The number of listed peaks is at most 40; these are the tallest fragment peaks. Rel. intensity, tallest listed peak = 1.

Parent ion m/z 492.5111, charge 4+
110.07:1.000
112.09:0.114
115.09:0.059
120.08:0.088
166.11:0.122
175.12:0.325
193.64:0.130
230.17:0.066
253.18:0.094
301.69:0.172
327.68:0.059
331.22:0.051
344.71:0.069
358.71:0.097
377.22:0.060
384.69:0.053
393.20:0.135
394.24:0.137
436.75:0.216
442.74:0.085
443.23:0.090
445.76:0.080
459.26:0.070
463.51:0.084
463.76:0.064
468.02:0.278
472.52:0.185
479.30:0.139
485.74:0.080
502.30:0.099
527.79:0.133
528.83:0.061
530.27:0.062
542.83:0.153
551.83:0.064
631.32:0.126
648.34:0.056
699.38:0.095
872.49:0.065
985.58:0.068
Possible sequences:
#1 [TMT6plex]-RFS[Phospho]NVGLVHTSERR, 0.99
Modified residues: a TMT 6/10/11-plex tag on the N-terminus and phosphorylation on S3; Chemical formula: C78[13C]4H137N27[15N]O26P; Theoretical neutral mass: 1966.0101 Da; Backbone bonds with an ion: 8 of 13; Source protein: SRC kinase signaling inhibitor 1 (Srcin1, Q9QWI6); Position in protein: 77-90; Observed mass: 1966.015 Da; Order taken from the database: F2-V5, T10-E12
Peak identities: 110.07 immonium H; 112.09 immonium R-NH3; 120.08 immonium F; 166.11 y2++; 175.12 y1; 193.64 b1++; 230.17 tag ion; 301.69 b3-H3PO4++; 331.22 y2; 358.71 b4-H3PO4++; 384.69 y6-NH3++; 393.20 y6++; 436.75 b6-H3PO4++; 442.74 y7++; 443.23 y3-NH3; 468.02 precursor-H3PO4++++; 485.74 b6++; 527.79 y9++; 530.27 y4-NH3; 542.83 b8-H3PO4++; 631.32 y5-NH3; 648.34 y5; 872.49 b6-H3PO4; 985.58 b7-H3PO4

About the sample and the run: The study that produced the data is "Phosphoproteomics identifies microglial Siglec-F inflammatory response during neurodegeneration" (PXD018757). The sample was sourced from Mus musculus. Recorded for this sample: method: TMT labelled, phosphopeptide enrichment, LC-MS/MS. Protein cleavage by trypsin. Fragmented using HCD.